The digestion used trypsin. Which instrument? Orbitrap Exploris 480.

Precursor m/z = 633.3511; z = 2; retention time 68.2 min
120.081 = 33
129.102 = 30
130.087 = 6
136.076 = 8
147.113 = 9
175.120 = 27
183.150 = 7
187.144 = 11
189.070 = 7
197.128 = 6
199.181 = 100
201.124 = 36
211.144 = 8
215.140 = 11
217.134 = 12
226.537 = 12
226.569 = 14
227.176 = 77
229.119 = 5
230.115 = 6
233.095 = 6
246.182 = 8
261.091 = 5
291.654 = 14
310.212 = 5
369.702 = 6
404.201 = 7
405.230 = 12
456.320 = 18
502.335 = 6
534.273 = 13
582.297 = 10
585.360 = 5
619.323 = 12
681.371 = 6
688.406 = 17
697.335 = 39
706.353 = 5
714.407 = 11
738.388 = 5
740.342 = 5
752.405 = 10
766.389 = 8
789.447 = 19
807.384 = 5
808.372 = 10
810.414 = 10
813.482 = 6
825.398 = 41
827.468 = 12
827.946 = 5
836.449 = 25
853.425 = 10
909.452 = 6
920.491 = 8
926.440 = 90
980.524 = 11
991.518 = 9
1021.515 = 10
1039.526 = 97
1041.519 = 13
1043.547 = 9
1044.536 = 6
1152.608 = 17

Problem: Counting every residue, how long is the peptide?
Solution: The peptide is 10 residues long.

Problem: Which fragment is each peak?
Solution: 175.120 y1 +R, 405.230 y3 +MV, 534.273 y4 +E, 697.335 y5 +Y, 825.398 y6 +Q, 926.440 y7 +T, 1039.526 y8 +L, 1152.608 y9 +L, 227.176 b2 +IL, 807.384 y6-H2O, 808.372 y6-NH3, 404.201 y6-H2O^2, 1021.515 y8-H2O, 199.181 a2, 187.144 internal LT-CO, 197.128 internal LT-H2O, 215.140 internal LT, 230.115 internal TQ, 233.095 internal EM-CO, 261.091 internal EM, 136.076 imm. Y

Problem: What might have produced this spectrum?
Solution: ILLTQYEMVR
Est. probability: 99%
Probable second peptide in the scan: DIPVRNDVAMTGEITLR, 3+, precursor 634.00. Ions: 229.119 b2, 502.335 y4, 789.447 y7, 810.414 b7, 920.491 y8, 980.524 b9